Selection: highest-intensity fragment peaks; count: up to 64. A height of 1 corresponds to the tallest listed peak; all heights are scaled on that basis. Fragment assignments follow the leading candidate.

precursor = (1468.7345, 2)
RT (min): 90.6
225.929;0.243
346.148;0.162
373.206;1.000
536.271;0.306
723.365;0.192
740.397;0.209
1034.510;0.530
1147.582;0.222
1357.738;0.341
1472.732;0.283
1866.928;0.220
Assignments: {"373.206": "y3", "536.271": "y4", "723.365": "b7-17", "740.397": "b7", "1034.510": "y9", "1147.582": "y10", "1357.738": "y12"}
Peptide matches:
* VIENANVIM(+15.99)ATYEDPLLGDVQVYPEK: low, 60%

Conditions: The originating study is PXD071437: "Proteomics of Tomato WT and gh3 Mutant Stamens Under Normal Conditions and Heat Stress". Source species: Solanum lycopersicum. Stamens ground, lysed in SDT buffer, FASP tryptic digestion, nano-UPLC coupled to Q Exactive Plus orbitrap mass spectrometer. Enzymatic digestion was performed using trypsin.